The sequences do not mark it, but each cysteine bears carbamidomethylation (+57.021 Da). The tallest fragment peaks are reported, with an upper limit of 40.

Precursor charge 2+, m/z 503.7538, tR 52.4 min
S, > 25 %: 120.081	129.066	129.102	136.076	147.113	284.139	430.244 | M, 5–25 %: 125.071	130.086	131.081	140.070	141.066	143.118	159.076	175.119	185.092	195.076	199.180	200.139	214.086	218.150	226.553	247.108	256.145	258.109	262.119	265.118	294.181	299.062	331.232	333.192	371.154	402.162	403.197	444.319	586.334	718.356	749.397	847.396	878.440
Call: GAEYGVPWK [99%]
Monoisotopic mass: 1005.4920 Da
Order not shown by the fragments: G1-A2, G5-V6
Interpreted peaks: 129.066 = b2; 129.102 = y1-H2O; 130.086 = y1-NH3; 136.076 = imm(Y); 147.113 = y1; 256.145 = int PW-CO; 258.109 = b3; 284.139 = int PW; 333.192 = y2; 430.244 = y3; 586.334 = y5; 749.397 = y6; 878.440 = y7

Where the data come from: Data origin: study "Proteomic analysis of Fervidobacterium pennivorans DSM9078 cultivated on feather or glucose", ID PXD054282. Taxon: Fervidobacterium pennivorans DSM 9078. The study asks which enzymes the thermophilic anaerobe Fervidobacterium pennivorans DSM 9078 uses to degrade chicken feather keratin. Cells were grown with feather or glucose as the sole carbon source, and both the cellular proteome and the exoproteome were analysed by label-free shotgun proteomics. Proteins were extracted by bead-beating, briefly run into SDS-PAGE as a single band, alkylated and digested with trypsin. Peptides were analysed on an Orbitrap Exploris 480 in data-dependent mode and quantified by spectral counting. Recorded for this sample: strain: DSM 9078; genome: CP003260. Peptides were generated by digestion with trypsin. Mass spectrometer used: Orbitrap Exploris 480.